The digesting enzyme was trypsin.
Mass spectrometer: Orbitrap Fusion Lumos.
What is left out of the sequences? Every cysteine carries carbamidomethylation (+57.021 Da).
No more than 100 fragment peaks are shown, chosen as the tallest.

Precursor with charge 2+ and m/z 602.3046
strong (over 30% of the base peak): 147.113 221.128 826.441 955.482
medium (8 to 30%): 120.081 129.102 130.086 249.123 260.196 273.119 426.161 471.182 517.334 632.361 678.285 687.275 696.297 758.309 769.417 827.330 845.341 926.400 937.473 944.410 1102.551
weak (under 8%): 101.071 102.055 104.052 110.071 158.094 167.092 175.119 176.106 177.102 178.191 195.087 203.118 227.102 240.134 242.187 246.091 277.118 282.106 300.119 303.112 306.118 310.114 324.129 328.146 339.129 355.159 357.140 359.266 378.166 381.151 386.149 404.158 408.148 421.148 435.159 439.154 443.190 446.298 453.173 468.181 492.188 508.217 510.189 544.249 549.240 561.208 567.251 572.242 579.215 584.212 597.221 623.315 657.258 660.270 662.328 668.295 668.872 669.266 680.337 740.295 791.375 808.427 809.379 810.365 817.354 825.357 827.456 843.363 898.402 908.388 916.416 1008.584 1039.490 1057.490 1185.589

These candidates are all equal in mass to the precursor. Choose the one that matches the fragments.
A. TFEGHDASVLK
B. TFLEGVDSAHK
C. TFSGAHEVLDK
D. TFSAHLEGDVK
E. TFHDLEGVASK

The answer is A, TFEGHDASVLK. b and y ions matched: 18 for A, 5 for B, 5 for C, 6 for D and 5 for E.

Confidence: 99%
Peak labels: 102.055 immonium E | 110.071 immonium H | 120.081 immonium F | 129.102 y1-H2O | 130.086 y1-NH3 | 147.113 y1 | 167.092 int. GH-CO | 195.087 int. GH | 221.128 a2 | 242.187 y2-H2O | 249.123 b2 | 260.196 y2 | 277.118 int. FE | 306.118 int. EGH-H2O | 310.114 int. GHD | 324.129 int. EGH | 359.266 y3 | 378.166 b3 | 381.151 int. GHDA | 439.154 int. EGHD | 446.298 y4 | 517.334 y5 | 544.249 a5 | 572.242 b5 | 632.361 y6 | 669.266 b6-H2O | 687.275 b6 | 740.295 b7-H2O | 758.309 b7 | 769.417 y7 | 808.427 y8-H2O | 826.441 y8 | 827.330 b8-H2O | 845.341 b8 | 916.416 a9 | 926.400 b9-H2O | 937.473 y9-H2O | 944.410 b9 | 955.482 y9 | 1039.490 b10-H2O | 1057.490 b10 | 1102.551 y10